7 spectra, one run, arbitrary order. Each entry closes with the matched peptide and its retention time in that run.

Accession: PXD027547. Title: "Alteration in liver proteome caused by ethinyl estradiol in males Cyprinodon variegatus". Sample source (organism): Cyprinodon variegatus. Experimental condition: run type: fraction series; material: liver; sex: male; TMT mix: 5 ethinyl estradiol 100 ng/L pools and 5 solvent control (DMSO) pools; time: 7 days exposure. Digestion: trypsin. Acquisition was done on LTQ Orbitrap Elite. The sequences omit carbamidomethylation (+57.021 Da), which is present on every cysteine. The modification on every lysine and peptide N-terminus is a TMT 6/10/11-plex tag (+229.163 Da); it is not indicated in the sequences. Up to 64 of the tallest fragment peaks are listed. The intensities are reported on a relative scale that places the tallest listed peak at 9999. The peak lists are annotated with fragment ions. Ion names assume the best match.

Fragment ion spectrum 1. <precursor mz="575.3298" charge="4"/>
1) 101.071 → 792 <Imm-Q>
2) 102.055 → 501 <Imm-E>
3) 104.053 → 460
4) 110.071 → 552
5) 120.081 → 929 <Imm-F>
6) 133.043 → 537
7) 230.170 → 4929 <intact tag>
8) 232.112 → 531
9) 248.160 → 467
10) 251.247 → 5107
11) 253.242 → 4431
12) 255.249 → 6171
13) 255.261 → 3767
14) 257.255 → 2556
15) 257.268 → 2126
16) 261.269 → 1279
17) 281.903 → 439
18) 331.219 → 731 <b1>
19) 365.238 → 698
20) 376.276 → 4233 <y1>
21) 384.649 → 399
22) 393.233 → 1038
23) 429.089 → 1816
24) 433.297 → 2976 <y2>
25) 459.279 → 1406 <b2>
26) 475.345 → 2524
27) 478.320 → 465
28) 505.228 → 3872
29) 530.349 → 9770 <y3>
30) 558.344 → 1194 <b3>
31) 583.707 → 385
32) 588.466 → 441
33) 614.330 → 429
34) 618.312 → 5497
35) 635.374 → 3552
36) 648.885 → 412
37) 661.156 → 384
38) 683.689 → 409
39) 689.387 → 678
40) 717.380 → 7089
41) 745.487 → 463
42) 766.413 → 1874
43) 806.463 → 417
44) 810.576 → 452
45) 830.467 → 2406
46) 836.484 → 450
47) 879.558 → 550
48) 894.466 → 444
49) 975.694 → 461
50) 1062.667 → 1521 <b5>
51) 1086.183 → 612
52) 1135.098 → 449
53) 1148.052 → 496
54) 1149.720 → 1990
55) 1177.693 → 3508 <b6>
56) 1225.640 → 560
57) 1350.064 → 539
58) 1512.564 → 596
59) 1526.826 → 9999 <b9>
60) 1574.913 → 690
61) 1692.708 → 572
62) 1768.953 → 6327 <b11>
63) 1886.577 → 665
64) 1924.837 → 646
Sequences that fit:
  TQVFKDFSDLEPGK (confidence 99%)
Recorded at 128.3 min

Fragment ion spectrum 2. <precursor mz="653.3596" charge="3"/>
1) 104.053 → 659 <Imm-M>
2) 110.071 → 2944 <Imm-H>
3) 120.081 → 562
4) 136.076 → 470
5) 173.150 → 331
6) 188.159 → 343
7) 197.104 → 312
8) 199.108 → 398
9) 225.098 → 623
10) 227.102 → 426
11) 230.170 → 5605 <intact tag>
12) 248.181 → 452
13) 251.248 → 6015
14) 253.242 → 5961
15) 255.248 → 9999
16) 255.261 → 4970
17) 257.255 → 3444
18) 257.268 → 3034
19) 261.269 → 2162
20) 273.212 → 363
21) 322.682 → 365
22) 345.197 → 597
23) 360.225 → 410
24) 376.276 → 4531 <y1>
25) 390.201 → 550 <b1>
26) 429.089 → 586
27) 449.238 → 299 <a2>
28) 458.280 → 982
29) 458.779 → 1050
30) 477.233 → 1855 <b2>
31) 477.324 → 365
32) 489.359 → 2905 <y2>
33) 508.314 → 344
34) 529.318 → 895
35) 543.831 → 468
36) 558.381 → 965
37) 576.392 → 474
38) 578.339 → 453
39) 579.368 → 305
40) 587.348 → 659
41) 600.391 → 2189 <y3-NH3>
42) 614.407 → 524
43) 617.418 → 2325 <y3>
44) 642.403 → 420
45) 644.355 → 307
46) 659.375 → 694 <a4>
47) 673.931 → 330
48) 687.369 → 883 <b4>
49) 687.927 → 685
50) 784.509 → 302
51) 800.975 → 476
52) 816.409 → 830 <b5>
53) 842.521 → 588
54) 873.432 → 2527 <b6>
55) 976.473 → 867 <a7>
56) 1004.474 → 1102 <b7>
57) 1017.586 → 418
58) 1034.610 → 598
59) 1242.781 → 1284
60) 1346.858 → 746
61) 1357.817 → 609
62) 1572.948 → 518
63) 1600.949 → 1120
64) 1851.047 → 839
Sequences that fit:
  CSPIEGMLSHQLK (confidence 99%)
Recorded at 113.8 min

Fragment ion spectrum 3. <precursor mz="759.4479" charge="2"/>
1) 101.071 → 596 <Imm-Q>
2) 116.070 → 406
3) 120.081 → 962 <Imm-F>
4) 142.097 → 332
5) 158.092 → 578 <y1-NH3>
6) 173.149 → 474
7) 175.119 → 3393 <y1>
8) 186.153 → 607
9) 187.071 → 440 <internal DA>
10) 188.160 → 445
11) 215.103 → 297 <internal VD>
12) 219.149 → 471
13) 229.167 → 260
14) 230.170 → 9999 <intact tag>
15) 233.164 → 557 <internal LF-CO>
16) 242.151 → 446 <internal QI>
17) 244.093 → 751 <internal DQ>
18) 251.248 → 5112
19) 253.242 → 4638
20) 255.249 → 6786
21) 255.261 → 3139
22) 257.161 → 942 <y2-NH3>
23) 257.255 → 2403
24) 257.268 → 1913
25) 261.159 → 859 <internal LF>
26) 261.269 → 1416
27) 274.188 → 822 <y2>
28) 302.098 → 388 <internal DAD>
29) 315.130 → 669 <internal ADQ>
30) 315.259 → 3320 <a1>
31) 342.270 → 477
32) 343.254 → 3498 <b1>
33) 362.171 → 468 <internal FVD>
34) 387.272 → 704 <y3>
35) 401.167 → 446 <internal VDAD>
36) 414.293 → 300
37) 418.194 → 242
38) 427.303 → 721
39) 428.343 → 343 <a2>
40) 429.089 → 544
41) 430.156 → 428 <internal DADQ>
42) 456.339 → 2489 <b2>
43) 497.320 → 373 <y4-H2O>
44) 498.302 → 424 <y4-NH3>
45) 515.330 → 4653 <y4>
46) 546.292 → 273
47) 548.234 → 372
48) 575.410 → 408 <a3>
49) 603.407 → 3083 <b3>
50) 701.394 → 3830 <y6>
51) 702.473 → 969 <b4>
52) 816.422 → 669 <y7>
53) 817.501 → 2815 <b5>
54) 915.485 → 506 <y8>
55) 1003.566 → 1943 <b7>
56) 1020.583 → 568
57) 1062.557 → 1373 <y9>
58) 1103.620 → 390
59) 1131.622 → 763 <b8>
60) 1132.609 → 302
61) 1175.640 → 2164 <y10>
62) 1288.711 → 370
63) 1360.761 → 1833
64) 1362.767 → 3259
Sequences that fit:
  ILFVDADQIVR (confidence 90%)
  IIFVDADQIVR (confidence 10%)
The sequence fits with Ile and with Leu.
Recorded at 153.3 min

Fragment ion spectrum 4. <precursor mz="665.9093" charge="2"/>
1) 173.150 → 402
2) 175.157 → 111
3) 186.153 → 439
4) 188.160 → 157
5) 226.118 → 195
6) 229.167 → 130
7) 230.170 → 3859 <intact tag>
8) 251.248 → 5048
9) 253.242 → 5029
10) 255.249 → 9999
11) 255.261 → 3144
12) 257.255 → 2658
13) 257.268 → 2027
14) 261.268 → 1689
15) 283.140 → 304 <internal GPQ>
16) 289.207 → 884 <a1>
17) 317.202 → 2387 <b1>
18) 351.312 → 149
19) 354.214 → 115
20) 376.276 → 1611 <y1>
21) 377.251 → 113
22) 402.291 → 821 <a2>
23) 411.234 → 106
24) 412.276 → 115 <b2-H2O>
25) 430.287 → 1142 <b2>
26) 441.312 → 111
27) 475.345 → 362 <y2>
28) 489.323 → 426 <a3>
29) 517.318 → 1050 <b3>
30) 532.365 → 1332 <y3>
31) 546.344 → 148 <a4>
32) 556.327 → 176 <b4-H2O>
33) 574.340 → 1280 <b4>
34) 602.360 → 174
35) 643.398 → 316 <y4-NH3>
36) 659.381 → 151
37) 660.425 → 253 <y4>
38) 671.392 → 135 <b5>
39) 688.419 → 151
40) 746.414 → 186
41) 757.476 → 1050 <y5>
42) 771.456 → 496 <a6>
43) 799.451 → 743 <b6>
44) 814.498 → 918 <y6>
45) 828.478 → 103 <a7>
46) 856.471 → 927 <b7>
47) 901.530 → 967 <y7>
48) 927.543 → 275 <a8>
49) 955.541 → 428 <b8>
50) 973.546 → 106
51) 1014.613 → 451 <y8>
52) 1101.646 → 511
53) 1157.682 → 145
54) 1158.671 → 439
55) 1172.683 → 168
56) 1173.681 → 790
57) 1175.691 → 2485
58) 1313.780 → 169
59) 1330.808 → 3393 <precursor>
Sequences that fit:
  SLSGPQGVK (confidence 99%)
Recorded at 74.3 min

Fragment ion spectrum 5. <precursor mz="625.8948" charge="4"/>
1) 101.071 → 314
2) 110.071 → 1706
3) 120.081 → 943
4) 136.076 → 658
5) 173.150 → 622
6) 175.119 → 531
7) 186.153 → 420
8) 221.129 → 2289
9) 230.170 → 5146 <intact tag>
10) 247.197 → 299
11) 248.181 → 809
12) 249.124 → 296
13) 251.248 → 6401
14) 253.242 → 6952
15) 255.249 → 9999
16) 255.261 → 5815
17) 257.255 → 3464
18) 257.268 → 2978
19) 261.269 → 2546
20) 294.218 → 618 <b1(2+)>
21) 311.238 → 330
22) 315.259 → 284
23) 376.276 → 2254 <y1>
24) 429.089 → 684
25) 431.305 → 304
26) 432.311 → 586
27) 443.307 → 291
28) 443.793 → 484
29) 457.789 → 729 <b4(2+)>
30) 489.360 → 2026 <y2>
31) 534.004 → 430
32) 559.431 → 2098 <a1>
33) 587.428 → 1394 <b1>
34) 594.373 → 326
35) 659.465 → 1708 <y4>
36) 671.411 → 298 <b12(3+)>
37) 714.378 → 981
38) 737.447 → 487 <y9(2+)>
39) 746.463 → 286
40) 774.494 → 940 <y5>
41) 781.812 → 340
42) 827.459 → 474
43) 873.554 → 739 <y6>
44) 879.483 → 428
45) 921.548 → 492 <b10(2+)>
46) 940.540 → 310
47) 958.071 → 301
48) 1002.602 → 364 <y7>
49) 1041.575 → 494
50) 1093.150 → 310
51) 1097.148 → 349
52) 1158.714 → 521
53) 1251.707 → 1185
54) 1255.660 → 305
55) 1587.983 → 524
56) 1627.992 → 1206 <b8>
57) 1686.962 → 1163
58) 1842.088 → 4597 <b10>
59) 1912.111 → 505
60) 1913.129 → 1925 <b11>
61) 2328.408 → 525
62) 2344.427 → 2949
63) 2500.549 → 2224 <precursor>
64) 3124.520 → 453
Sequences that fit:
  KPTEINKEVDAVLK (confidence 99%)
Recorded at 105.7 min

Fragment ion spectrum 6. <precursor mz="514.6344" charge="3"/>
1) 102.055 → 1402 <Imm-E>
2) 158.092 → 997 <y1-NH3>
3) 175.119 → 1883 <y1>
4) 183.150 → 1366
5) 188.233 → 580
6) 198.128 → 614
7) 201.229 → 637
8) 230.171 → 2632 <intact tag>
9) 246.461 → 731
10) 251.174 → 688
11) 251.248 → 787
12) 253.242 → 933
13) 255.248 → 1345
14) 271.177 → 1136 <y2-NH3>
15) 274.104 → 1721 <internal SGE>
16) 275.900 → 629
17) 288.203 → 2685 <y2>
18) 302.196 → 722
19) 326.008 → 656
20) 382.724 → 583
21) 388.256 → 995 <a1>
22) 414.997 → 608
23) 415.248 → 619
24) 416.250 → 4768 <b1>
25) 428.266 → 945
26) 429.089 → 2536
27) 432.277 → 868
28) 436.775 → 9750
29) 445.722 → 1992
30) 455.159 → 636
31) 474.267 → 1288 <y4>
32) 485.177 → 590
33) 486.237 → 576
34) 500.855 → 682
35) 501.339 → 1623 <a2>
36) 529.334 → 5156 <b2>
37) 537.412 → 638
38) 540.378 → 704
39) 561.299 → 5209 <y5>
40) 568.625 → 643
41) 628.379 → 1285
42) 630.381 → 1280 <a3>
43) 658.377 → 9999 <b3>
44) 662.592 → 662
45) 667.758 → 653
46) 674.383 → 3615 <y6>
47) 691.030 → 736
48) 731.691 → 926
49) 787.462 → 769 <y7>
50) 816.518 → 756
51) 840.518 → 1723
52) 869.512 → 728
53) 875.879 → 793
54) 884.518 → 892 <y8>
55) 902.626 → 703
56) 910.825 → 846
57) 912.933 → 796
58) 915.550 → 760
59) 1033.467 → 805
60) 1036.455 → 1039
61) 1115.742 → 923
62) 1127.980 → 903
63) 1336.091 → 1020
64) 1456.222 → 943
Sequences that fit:
  WLEPLLSGEIR (confidence 99%)
Recorded at 165.7 min

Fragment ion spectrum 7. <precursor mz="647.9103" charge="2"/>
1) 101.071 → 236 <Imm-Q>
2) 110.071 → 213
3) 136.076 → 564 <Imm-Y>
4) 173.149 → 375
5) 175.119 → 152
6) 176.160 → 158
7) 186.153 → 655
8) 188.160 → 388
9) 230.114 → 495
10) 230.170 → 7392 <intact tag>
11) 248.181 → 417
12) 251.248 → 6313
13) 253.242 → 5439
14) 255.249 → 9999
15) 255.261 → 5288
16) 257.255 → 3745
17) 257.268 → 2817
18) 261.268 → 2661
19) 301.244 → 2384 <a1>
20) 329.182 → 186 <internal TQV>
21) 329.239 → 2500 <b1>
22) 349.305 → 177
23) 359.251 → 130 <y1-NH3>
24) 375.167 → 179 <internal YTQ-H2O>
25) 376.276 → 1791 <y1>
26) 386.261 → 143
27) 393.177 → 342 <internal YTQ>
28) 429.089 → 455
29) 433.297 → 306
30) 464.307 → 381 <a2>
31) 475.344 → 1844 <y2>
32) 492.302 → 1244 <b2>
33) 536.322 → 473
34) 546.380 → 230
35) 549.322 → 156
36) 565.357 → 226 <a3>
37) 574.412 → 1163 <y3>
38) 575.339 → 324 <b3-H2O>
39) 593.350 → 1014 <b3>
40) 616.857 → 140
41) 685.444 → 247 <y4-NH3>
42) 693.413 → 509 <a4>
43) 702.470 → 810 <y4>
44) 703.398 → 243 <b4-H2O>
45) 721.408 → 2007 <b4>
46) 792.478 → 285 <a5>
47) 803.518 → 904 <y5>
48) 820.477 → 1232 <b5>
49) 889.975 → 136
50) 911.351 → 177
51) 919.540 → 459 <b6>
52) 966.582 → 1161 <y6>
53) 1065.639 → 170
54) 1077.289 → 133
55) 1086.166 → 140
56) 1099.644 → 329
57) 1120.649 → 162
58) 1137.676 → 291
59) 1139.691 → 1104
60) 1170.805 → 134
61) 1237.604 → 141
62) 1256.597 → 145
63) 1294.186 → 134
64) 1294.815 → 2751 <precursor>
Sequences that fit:
  VYTQVVK (confidence 99%)
Recorded at 88.4 min